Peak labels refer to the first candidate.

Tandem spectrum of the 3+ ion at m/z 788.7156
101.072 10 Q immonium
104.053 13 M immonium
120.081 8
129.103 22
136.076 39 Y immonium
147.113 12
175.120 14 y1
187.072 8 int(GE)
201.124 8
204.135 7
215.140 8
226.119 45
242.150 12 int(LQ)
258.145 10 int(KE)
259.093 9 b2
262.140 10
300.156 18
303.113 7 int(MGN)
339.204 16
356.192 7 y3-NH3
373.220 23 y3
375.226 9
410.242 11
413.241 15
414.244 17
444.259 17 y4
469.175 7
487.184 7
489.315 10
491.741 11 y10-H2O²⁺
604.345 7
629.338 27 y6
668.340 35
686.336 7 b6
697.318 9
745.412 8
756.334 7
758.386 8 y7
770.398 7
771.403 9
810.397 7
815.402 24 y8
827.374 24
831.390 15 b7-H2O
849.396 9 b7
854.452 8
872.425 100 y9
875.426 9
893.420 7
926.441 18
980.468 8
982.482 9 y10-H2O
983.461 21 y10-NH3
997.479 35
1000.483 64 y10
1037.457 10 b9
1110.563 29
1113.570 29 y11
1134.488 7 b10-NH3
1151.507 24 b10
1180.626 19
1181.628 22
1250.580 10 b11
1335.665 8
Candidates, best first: {"EEVKEAYMGNVLQGGEGQAPTR at M+1": "90%"}
Modified residues: none
Theoretical neutral mass: 2362.1223 Da
Matched intensity: 52%
Bonds covered: 14 of 21
Source protein: Acetyl-CoA acetyltransferase, mitochondrial (ACAT1, P24752)
Residues: 84-105

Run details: The sample was obtained from Homo sapiens. Recorded for this sample: material: liver tissue; method: LC-MS/MS, Q Exactive HF. Protein cleavage by trypsin. Fragmentation type: HCD.